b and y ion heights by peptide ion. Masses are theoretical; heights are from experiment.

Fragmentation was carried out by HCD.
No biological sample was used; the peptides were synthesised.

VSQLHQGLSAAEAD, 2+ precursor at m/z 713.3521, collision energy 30
134.04	65	y1+
187.11	12	b2+
205.08	100	y2+
315.17	11	b3+
334.12	19	y3+
475.76	18	b9++
511.27	52	b10++
546.79	49	b11++
565.31	19	b5+
611.31	47	b12++
646.83	16	b13++
693.37	29	b6+
863.47	72	b8+
950.51	36	b9+
1021.54	45	b10+
1092.58	90	b11+
1221.62	55	b12+

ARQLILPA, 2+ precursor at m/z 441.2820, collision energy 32
187.11	100	y2+
228.15	4	b2+
291.69	1	b5++
300.19	4	y3+
356.20	4	b3+
469.29	16	b4+
582.37	48	b5+
695.46	50	b6+

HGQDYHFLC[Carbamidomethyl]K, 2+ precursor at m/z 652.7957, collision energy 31
147.11	22	y1+
195.09	44	b2+
307.14	100	y2+
323.15	6	b3+
369.65	63	b6++
420.23	37	y3+
438.17	37	b4+
443.19	46	b7++
499.73	27	b8++
567.30	29	y4+
579.74	23	b9++
584.27	11	y9++
601.24	30	b5+
704.35	9	y5+
738.30	34	b6+
867.42	20	y6+
885.36	39	b7+
982.45	11	y7+
998.45	35	b8+
1110.50	16	y8+
1167.53	51	y9+

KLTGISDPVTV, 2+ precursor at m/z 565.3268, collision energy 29
118.09	13	y1+
219.13	100	y2+
242.19	2	b2+
343.23	2	b3+
358.20	2	b7++
406.73	19	b8++
415.26	6	y4+
456.26	2	b9++
506.79	16	b10++
513.34	11	b5+
600.37	3	b6+
715.40	31	b7+
812.45	10	b8+
911.52	58	b9+
1012.57	7	b10+

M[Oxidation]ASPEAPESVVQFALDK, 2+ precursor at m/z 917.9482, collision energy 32
147.11	3	y1+
219.08	100	b2+
262.14	8	y2+
306.11	33	b3+
375.22	8	y3+
446.26	11	y4+
532.21	6	b5+
593.33	14	y5+
603.24	7	b6+
616.83	10	y11++
652.35	5	y12++
721.39	16	y6+
765.40	11	y14++
808.91	2	y15++
820.46	20	y7+
919.52	6	y8+
1006.56	13	y9+
1135.60	6	y10+
1232.65	87	y11+
1303.69	25	y12+
1432.73	5	y13+
1529.78	37	y14+
1616.82	3	y15+

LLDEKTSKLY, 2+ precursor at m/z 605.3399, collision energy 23
182.08	27	y1+
227.18	29	b2+
295.17	30	y2+
342.20	11	b3+
423.26	3	y3+
458.26	11	b8++
471.24	6	b4+
492.26	29	y8++
510.29	5	y4+
514.80	100	b9++
548.80	26	y9++
599.34	5	b5+
611.34	13	y5+
700.39	6	b6+
739.43	11	y6+
787.42	4	b7+
868.48	14	y7+
915.51	35	b8+
983.50	53	y8+
1028.60	10	b9+
1096.59	3	y9+